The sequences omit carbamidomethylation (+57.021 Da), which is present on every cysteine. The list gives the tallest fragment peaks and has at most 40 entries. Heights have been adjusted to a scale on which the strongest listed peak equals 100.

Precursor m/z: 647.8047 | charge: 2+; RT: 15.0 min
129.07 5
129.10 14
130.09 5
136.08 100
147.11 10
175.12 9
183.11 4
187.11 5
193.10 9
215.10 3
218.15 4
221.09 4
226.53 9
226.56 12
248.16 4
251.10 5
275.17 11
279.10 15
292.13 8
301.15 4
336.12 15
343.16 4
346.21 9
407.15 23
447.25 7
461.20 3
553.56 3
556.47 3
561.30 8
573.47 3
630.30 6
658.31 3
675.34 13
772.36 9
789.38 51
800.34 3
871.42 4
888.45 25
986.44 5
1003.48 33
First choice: AGYDVNNNTAGAK [99%]
Modified residues: none
Monoisotopic mass: 1293.5949 Da
Share of listed intensity explained: 86%
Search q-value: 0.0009
Residues whose order the peaks leave open: A1-G2
Identified fragments: 129.07: b2, 129.10: y1-H2O, 130.09: y1-NH3, 136.08: Imm-Y, 147.11: y1, 187.11: internal DV-CO, 193.10: internal GY-CO, 215.10: internal DV, 218.15: y2, 221.09: internal GY, 251.10: internal YD-CO, 275.17: y3, 279.10: internal YD, 292.13: b3, 301.15: internal TAGA, 336.12: internal GYD, 346.21: y4, 407.15: b4, 447.25: y5, 561.30: y6, 658.31: y7-NH3, 675.34: y7, 772.36: y8-NH3, 789.38: y8, 871.42: y9-NH3, 888.45: y9, 986.44: y10-NH3, 1003.48: y10

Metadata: The sample: material: tomb wall material. The protease here was trypsin. The instrument in this experiment was Orbitrap Exploris 480; ions were fragmented by HCD.